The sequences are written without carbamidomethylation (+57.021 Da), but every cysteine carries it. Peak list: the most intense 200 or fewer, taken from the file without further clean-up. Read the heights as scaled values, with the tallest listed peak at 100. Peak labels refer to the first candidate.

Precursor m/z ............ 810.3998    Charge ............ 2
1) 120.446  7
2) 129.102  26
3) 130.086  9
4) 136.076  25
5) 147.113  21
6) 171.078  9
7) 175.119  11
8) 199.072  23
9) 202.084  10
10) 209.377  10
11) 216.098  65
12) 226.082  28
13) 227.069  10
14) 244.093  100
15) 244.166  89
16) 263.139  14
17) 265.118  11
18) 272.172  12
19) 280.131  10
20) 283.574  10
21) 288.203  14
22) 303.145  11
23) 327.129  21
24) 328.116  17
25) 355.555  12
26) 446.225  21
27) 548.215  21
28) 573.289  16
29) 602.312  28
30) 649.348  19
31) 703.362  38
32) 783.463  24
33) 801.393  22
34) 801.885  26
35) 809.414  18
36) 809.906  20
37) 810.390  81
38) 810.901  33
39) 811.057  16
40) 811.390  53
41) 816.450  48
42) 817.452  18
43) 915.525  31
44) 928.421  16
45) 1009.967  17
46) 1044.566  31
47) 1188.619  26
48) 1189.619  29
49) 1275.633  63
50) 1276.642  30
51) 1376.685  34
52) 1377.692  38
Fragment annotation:
147.113	y1
244.166	y2
446.225	y4
602.312	y6
703.362	y7
816.450	y8
915.525	y9
1044.566	y10
1188.619	y12
1275.633	y13
1376.685	y14
244.093	b2
129.102	y1-18
130.086	y1-17
226.082	b2-18
227.069	b2-17
327.129	b3-18
328.116	b3-17
216.098	a2
801.393	prec-18(2+)
801.885	prec-17(2+)
810.390	prec(2+)
817.452	y8 13C
1189.619	y12 13C
1276.642	y13 13C
1377.692	y14 13C
Rank 1: NETSGSEVLTGVSDPK
Probability correct: 99%
Competing matches: none in contention
Modifications: none
Error: +10.1 ppm
Explained intensity: 68%
Protein: Gamma-aminobutyric acid receptor subunit beta-1 (Gabrb1, P50571)
Species: Mus musculus
Observed mass: 1618.785 Da
Residues the ladder does not order: N1-E2, G5-S6, G11-V12, S13-D14

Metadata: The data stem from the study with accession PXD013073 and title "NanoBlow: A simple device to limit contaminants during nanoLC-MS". Sampled organism(s): Mus musculus. The study tests a simple gas-curtain device (NanoBlow) that keeps contaminant ions out of the mass spectrometer inlet during nanoLC-MS. A mouse brain tryptic digest was injected repeatedly at two peptide loads to follow contaminant build-up and peptide identifications over many injections. Protein digestion was performed with trypsin. MS/MS on Q Exactive, fragmentation by HCD.